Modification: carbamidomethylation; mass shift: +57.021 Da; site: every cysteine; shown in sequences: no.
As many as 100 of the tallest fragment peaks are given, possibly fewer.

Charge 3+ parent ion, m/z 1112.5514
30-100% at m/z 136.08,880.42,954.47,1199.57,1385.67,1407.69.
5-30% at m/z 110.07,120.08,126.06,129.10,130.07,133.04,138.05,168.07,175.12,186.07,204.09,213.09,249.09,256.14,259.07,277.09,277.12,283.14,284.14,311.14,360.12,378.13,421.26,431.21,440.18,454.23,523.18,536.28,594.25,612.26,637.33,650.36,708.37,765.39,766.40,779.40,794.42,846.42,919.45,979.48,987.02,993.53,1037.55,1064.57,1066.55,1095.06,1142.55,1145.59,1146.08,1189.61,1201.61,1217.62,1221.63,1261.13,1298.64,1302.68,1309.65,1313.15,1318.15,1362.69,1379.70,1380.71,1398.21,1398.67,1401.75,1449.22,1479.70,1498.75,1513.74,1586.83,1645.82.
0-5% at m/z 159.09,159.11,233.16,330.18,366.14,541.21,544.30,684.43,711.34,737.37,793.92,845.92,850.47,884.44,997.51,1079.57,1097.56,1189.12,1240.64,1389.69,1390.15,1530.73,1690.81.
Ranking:
* YFETAVSRPGLGEPWFISVGYVDDTQFVR (almost certain)
Mods: none | Molecular formula: C156H223N37O45 | Monoisotopic mass: 3334.6299 Da | Error: +0.7 ppm | Matched intensity: 60% | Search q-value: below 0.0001 | From protein: Histocompatibility 2, T region locus 5 (H2-T5, G3UXE9) | Protein positions: 60-88
Marked peaks: 120.08 F immonium | 136.08 Y immonium | 159.09 W immonium | 175.12 y1 | 256.14 int. PW-CO | 277.12 int. FE | 283.14 a2 | 284.14 int. PW | 311.14 b2 | 421.26 y3 | 431.21 int. PWF | 440.18 b3 | 454.23 int. PGLGE | 544.30 int. PWFI | 594.25 b5-H2O | 612.26 b5 | 650.36 y5 | 711.34 b6 | 765.39 y6 | 845.92 b15++ | 846.42 b15++ 13C | 880.42 y7 | 919.45 b16++ | 954.47 b8 | 979.48 y8 | 1097.56 b20++ | 1142.55 y9 | 1199.57 y10 | 1221.63 b11 | 1261.13 y22-NH3++ | 1298.64 y11 | 1313.15 y23++ | 1362.69 y24++ | 1379.70 a13 | 1380.71 a13 13C | 1385.67 y12 | 1389.69 b13-H2O | 1398.21 y25++ | 1407.69 b13 | 1498.75 y13 | 1645.82 y14 | 1690.81 b15
Likely co-fragmented peptide: M(+15.99)ETYCNSGSTDTSSVINAVTHALTAATPYTR (3+), giving 277.09 b2 | 536.28 y4 | 637.33 y5 | 708.37 y6 | 779.40 y7 | 993.53 y9 | 1064.57 y10 | 1302.68 y12 | 1401.75 y13 | 1586.83 y15

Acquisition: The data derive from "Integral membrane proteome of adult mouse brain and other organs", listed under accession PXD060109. The sample was sourced from Mus musculus. Sample conditions: genotype: wild type; material: intestine; extract: integral membrane fraction (carbonate-extracted); time: adult. Proteins were digested with trypsin.